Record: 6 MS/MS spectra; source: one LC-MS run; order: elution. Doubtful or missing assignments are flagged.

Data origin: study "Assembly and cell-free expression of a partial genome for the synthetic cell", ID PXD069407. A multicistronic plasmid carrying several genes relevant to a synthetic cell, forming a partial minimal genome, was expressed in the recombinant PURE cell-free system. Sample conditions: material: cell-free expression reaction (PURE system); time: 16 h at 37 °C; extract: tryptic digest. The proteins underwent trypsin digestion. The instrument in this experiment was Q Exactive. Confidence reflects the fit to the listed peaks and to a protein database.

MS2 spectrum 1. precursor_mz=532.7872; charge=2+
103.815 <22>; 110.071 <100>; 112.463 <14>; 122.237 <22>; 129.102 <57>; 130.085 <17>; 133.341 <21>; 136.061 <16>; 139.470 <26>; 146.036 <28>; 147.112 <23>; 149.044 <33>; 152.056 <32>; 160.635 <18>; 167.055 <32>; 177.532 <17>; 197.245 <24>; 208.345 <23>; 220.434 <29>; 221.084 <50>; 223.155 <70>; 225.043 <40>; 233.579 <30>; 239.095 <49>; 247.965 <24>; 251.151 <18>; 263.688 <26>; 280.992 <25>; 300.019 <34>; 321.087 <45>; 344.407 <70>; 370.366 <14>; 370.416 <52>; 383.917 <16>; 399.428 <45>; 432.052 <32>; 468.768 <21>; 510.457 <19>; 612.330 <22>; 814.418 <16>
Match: not identified

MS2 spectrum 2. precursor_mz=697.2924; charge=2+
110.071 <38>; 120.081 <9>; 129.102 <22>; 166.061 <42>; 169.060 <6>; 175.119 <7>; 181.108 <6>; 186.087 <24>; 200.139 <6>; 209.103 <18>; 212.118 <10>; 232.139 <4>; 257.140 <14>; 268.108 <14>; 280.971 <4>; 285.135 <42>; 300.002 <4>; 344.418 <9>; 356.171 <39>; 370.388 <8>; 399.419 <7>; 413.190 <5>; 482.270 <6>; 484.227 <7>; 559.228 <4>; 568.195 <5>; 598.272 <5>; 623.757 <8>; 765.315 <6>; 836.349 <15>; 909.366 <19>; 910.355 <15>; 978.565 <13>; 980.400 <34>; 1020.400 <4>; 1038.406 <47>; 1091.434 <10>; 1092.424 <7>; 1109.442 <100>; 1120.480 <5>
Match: FHAGANVGC[+305.0682]GR
Estimated confidence: 85%
Peak identities: 110.071 is immonium H, 120.081 is immonium F, 175.119 is y1, 181.108 is HA-CO internal, 186.087 is AN internal, 209.103 is HA internal, 232.139 is y2, 257.140 is a2, 285.135 is b2, 356.171 is b3, 413.190 is b4, 484.227 is b5, 598.272 is b6, 623.757 is y10(2+), 910.355 is y6, 1038.406 is y8, 1092.424 is y9-NH3, 1109.442 is y9

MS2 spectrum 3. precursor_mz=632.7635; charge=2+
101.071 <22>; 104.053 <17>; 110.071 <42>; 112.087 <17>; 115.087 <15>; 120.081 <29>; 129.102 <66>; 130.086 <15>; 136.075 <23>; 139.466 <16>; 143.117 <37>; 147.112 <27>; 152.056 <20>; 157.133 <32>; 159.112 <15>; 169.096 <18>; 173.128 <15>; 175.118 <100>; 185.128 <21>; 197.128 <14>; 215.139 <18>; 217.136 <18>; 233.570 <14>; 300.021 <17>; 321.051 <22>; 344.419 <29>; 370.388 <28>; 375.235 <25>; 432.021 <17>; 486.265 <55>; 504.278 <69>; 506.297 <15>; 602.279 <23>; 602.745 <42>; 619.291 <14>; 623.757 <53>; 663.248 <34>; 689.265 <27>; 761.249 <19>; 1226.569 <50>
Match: ALMEYDESLR with a calcium ion in place of two protons (+37.947 Da); the site is not settled
Estimated confidence: 40%
Peak identities: 104.053 is immonium M, 112.087 is immonium R-NH3, 136.075 is immonium Y, 157.133 is a2, 175.118 is y1, 185.128 is b2, 375.235 is y3, 486.265 is y4-H2O, 504.278 is y4, 602.279 is y5-NH3, 623.757 is prec-H2O(2+), 761.249 is b6

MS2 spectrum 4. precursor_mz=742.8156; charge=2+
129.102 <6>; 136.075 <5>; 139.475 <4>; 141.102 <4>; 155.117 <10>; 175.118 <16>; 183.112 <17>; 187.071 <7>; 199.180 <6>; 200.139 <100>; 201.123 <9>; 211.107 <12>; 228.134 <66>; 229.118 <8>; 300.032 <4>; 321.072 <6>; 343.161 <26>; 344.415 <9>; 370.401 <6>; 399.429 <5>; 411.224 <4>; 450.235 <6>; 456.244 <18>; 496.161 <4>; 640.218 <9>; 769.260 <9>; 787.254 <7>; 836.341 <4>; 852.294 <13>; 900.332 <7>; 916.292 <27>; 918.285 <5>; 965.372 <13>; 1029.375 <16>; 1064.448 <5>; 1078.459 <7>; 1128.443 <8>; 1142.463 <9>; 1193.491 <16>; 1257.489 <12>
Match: NLDLIM[+15.9949]GC[+305.0682]ER
Estimated confidence: 85%
Peak identities: 175.118 is y1, 200.139 is a2, 201.123 is LD-CO internal, 211.107 is b2-NH3, 228.134 is b2, 229.118 is LD internal, 343.161 is b3, 456.244 is b4, 769.260 is y4, 852.294 is y5-CH4SO, 916.292 is y5, 1029.375 is y6, 1078.459 is y7-CH4SO, 1142.463 is y7, 1193.491 is y8-CH4SO, 1257.489 is y8

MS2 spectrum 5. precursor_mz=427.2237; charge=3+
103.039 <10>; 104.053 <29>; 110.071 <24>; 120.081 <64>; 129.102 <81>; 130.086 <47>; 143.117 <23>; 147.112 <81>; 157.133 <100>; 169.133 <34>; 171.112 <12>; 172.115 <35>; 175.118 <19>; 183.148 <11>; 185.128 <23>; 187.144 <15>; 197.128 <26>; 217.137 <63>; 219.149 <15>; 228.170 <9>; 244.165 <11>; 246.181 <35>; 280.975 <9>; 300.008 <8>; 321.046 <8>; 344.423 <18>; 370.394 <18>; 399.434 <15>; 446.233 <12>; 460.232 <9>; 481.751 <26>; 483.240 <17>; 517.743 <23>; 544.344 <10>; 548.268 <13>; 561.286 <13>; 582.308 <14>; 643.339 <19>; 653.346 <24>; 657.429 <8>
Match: AILAAAGIAEDVK, carrying a calcium ion in place of two protons (+37.947 Da) at an undetermined site
Estimated confidence: 40%
Peak identities: 129.102 is y1-H2O, 130.086 is y1-NH3, 147.112 is y1, 157.133 is a2, 185.128 is b2, 228.170 is y2-H2O, 246.181 is y2, 548.268 is y11(2+)

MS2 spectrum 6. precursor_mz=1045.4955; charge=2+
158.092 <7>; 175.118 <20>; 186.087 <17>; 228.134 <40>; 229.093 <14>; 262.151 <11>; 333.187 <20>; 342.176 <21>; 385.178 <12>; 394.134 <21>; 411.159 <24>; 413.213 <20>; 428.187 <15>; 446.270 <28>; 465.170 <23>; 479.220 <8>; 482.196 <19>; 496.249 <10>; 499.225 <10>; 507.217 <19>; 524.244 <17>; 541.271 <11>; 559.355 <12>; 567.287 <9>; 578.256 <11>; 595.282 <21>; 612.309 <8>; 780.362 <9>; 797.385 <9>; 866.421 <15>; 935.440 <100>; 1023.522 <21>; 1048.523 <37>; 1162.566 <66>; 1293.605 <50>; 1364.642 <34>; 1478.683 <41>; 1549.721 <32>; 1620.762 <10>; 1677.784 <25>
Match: INNAGAANAM[+15.9949]NLCCT[-18.0106]ALLASR
Estimated confidence: 80%
Peak identities: 158.092 is y1-NH3, 175.118 is y1, 186.087 is NA internal, 228.134 is b2, 229.093 is NN internal, 262.151 is y2, 333.187 is y3, 342.176 is b3, 413.213 is b4, 446.270 is y4, 524.244 is b6-NH3, 541.271 is b6, 559.355 is y5, 595.282 is b7-NH3, 612.309 is b7, 780.362 is b9-NH3, 797.385 is b9, 1293.605 is y12, 1364.642 is y13, 1478.683 is y14, 1549.721 is y15, 1620.762 is y16, 1677.784 is y17